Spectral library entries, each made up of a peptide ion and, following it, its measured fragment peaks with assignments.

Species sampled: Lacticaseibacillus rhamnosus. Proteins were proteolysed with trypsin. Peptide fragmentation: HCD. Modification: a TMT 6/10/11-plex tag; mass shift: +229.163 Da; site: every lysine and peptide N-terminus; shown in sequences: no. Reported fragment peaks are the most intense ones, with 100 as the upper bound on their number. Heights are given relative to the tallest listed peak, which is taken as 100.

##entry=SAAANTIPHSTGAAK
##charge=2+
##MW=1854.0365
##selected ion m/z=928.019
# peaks
[645.34,100]
[997.56,88] <y(8)>
[1211.69,66] <y(10)>
[859.47,44]
[767.77,40]
[763.45,37] <y(6)>
[919.51,35] <prec-NH3²⁺>
[530.31,34] <b(4)>
[230.17,33] <intact tag>
[491.37,33]
[1698.89,32]
[228.88,31]
[487.31,28]
[250.69,26]
[746.39,26]
[548.32,23]
[459.28,23] <b(3)>
[191.93,22]
[1697.89,22]
[761.44,21]
[1325.69,20]
[1326.71,19]
[491.32,17]
[575.37,17] <y(4)>
[1353.65,17]
[376.28,16] <y(1)>
[122.84,16]
[900.51,15] <y(7)>
[151.65,15]
[191.95,15]
[676.41,15] <y(5)>
[122.84,15]
[1428.08,14]
[250.71,13]
[357.00,12]
[190.36,12]
[499.28,12] <y(8)²⁺>
[487.35,12]
[644.34,12]
[1093.57,12]
[150.41,11]
[1054.56,11]
[191.96,11]
[388.24,11] <b(2)>
[841.47,11] <b(7)-NH3>
[1211.85,11]
[366.90,11]
[393.39,11]
[341.22,11]
[241.89,10]
[491.44,10]
[511.84,10]
[191.91,10]
[1668.75,10]
[1541.02,9]
[418.09,9]
[122.84,9]
[582.71,9]
[384.69,9]
[152.06,9]
[569.07,9]
[158.43,8]
[150.39,8]
[521.03,8]
[457.28,7]
Probability: 90%

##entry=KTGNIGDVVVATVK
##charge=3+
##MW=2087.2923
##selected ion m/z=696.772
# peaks
[572.84,100] <b(7)²⁺>
[671.91,63] <b(9)²⁺>
[622.38,61] <b(8)²⁺>
[647.43,42] <y(4)>
[746.50,35] <y(5)>
[721.44,24] <b(10)²⁺>
[576.39,21] <y(3)>
[376.28,18] <y(1)>
[966.09,15]
[475.34,14] <y(2)>
[230.17,13] <intact tag>
[845.57,11] <y(6)>
[472.82,10] <y(7)²⁺>
[486.82,9] <b(5)²⁺>
[191.91,9]
[767.68,9]
[491.27,9]
[1144.67,9] <b(7)>
[487.29,9]
[228.90,8]
[250.65,8]
[756.97,8] <b(11)²⁺>
[761.43,8]
[1325.32,7]
[621.88,6]
[430.27,6] <b(4)²⁺>
[122.82,6]
[944.64,6] <y(7)>
[690.77,5] <prec-H2O³⁺>
[798.49,5] <b(12)-H2O²⁺>
[1353.68,5]
[228.88,5]
[761.34,5]
[657.91,5]
[491.32,5]
[151.63,5]
[608.38,5]
[190.35,5]
[248.62,5]
[572.34,5]
[250.67,4]
[191.92,4]
[1411.34,4]
[965.59,4]
[671.41,4]
[1364.67,4]
[122.82,4]
[416.27,4]
[2032.21,4]
[1342.80,4] <b(9)>
[515.33,4] <b(6)²⁺>
[191.88,4]
[250.62,4]
[1234.60,4]
[600.36,4]
[1116.68,3] <y(9)>
[792.36,3]
[171.15,3]
[537.35,3]
[306.25,3]
[341.17,3]
[675.05,3]
[213.13,3]
[338.30,3]
[188.28,3]
[1078.06,3]
[150.38,3]
[141.55,3]
[358.48,3]
[280.22,3]
[160.60,3]
[1517.09,3]
[540.19,3]
[122.81,3]
[150.39,3]
[453.76,3]
[247.11,3]
[119.56,3]
[179.29,2]
[132.15,2]
[131.22,2]
Probability: 99%

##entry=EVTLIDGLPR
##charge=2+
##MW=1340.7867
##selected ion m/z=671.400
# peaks
[442.28,100] <y(4)>
[1184.67,61]
[900.52,52] <b(6)>
[255.15,38] <y(2)-NH3>
[359.21,26] <b(1)>
[957.54,24] <b(7)>
[1183.67,23]
[230.17,22] <intact tag>
[458.28,17] <b(2)>
[272.17,16] <y(2)>
[559.33,15] <b(3)>
[983.59,15] <y(9)>
[1070.63,10] <b(8)>
[884.52,10] <y(8)>
[767.55,10]
[175.12,9] <y(1)>
[785.50,8] <b(5)>
[491.24,8]
[662.40,8] <prec-H2O²⁺>
[228.89,7]
[331.22,7] <a(1)>
[556.86,7]
[761.34,6]
[430.29,6] <a(2)>
[487.28,6]
[1112.63,6]
[191.89,6]
[641.37,6]
[250.63,6]
[112.09,5] <imm(R-NH3)>
[1042.63,5] <a(8)>
[1325.45,5]
[635.37,5]
[140.08,4]
[487.23,4]
[188.16,4]
[151.62,4]
[1353.52,4]
[230.15,4]
[122.81,4]
[557.30,4] <y(5)>
[1167.65,3]
[767.64,3]
[122.82,3]
[654.40,3] <b(4)-H2O>
[1166.65,3]
[649.88,3]
[158.09,3] <y(1)-NH3>
[190.34,3]
[131.63,3]
[783.47,3] <y(7)>
[190.35,2]
[644.42,2]
[345.19,2]
[190.33,2]
[150.60,2]
[1289.76,2]
[386.78,2]
[761.26,2]
[761.45,2]
[531.34,2] <a(3)>
[796.55,2]
[202.70,2]
[514.04,2]
[263.14,2]
[212.14,2]
[147.27,2]
[341.14,2]
[450.77,2]
[714.66,2]
[131.74,2]
[132.07,1]
Probability: 99%